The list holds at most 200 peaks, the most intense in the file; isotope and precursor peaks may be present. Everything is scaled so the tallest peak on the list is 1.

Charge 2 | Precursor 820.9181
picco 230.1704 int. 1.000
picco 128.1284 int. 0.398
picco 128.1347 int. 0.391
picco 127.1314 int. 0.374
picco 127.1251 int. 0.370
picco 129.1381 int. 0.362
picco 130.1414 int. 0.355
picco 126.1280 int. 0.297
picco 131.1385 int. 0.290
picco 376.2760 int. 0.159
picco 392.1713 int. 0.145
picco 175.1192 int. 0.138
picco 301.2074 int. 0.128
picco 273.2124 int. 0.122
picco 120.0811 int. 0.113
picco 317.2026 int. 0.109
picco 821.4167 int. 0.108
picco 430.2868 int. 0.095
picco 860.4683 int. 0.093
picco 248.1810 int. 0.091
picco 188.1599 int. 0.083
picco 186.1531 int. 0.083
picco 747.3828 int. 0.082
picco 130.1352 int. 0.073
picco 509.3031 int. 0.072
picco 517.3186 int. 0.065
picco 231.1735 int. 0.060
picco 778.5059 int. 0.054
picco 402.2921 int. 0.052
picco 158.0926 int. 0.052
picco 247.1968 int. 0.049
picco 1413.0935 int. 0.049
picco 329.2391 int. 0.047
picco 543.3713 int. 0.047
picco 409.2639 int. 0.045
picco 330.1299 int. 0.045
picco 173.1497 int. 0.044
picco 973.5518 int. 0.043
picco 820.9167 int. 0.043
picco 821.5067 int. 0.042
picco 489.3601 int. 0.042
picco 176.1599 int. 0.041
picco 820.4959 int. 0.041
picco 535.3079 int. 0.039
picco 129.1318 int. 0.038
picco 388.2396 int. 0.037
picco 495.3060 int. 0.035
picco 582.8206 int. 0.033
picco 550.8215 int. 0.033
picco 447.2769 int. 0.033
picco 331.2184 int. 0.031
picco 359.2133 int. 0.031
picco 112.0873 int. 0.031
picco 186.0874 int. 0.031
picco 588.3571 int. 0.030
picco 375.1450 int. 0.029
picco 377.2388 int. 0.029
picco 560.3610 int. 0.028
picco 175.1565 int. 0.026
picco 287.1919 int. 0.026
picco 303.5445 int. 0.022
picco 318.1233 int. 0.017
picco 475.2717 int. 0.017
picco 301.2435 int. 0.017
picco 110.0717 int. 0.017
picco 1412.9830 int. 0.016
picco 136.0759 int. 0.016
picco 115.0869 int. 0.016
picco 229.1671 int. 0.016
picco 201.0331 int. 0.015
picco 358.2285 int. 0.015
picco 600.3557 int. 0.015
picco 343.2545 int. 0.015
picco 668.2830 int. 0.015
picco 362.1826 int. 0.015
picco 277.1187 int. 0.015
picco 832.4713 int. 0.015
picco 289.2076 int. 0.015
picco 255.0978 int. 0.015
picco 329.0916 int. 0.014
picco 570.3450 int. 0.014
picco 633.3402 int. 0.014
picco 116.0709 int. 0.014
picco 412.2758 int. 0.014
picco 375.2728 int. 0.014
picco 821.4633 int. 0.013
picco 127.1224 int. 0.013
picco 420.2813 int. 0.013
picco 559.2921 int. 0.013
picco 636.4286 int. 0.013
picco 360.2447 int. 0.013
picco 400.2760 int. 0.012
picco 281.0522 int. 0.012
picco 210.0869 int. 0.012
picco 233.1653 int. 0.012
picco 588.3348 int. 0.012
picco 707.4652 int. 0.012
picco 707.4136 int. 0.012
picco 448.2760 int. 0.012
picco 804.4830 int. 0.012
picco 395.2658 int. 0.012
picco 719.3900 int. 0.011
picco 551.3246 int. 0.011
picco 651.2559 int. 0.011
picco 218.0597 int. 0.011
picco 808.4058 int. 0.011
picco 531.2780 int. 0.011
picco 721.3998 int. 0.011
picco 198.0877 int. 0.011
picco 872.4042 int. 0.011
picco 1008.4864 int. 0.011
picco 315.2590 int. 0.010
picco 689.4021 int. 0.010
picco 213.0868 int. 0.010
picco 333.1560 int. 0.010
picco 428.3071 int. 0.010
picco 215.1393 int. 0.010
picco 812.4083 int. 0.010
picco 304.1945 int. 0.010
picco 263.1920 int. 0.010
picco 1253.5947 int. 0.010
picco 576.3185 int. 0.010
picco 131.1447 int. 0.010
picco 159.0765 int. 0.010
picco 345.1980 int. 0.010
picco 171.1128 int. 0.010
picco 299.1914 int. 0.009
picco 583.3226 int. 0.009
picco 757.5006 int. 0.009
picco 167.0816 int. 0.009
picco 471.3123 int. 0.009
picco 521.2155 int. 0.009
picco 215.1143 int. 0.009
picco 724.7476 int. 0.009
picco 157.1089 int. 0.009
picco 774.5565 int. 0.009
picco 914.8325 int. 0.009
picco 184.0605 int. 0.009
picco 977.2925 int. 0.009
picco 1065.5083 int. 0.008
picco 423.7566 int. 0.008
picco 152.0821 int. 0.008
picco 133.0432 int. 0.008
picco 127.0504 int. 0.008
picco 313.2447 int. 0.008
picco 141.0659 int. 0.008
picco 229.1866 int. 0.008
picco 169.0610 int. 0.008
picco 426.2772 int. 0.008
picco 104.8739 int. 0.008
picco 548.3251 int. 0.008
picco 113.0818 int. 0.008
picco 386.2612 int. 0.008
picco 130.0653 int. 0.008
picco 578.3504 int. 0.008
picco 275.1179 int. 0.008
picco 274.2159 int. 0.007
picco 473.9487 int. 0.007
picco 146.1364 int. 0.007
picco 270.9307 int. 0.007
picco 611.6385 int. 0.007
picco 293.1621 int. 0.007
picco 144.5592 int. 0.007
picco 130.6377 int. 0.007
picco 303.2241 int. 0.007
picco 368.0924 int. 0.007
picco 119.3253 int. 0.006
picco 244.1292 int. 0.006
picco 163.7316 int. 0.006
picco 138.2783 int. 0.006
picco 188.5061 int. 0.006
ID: (tmt)-ASSTGNLIFEGC(cam)R - high, 99%
Modifications: a TMT 6/10/11-plex tag on the N-terminus and carbamidomethylation on C12; Calculated monoisotopic mass: 1639.8191 Da; Precursor error: +1.6 ppm; Backbone bonds with an ion: 11 of 12; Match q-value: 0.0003
Labelled peaks: 230.1704 (whole tag); 128.1284 (tag reporter); 128.1347 (tag reporter); 127.1314 (tag reporter); 127.1251 (tag reporter); 129.1381 (tag reporter); 130.1414 (tag reporter); 126.1280 (tag reporter); 131.1385 (tag reporter); 392.1713 (y3); 175.1192 (y1); 301.2074 (b1); 273.2124 (a1); 120.0811 (imm F); 860.4683 (b7); 747.3828 (b6); 130.1352 (tag reporter); 231.1735 (whole tag 13C); 158.0926 (y1-NH3); 973.5518 (b8); 820.9167 (p(2+)); 129.1318 (tag reporter); 388.2396 (b2); 447.2769 (a3); 112.0873 (imm R-NH3); 375.1450 (y3-NH3); 318.1233 (y2-NH3); 475.2717 (b3); 668.2830 (y5); 832.4713 (a7); 633.3402 (b5); 127.1224 (tag reporter); 360.2447 (a2); 448.2760 (a3 13C); 719.3900 (a6); 651.2559 (y5-NH3); 1008.4864 (y8); 812.4083 (p-NH3(2+)); 1253.5947 (y11); 576.3185 (b4); 131.1447 (tag reporter); 521.2155 (y4); 157.1089 (y1-H2O); 1065.5083 (y9); 133.0432 (imm C(cam)); 548.3251 (a4); 274.2159 (a1 13C)

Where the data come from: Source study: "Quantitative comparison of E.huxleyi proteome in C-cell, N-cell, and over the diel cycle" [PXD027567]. The sample was obtained from Emiliania huxleyi. The protein sample was treated with trypsin for digestion. Peptides were fragmented with HCD and the spectra were recorded on Q Exactive HF.